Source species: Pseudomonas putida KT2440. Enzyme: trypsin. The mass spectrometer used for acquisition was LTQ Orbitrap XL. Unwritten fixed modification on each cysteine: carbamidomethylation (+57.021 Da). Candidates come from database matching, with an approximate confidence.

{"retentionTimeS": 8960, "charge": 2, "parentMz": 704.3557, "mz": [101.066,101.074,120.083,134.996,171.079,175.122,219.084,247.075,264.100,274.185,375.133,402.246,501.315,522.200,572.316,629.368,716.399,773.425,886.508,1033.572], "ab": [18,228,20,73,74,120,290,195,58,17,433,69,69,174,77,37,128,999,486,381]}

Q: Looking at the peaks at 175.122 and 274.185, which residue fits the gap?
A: A gap of 99.063 fits valine (V), residue mass 99.068.

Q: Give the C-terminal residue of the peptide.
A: Arginine [R].

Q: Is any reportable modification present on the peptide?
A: The answer is no.

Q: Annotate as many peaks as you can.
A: y1 +R at 175.122 | y2 +V at 274.185 | y3 +Q at 402.246 | y4 +V at 501.315 | y5 +Q at 629.368 | y6 +S at 716.399 | y7 +G at 773.425 | y8 +L at 886.508 | y9 +F at 1033.572 | b2 +DM at 247.075 | b3 +Q at 375.133 | b4 +F at 522.200 | y10-H2O++ at 572.316 | a2 at 219.084 | imm. F at 120.083

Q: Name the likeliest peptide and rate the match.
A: DMQFLGSQVQVR
Probability correct: 99%

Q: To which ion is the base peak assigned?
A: The peak at m/z 773.425 comes from y7, that is, the last 7 residues (GSQVQVR), charge 1+.

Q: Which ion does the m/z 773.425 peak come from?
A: The identity of the m/z 773.425 peak is y7: the last 7 residues (GSQVQVR), charge 1+.

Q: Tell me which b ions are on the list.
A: b2, b3 and b4.

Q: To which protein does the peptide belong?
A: Elongation factor 4 (lepA, Q88MY7), residues 434 to 445.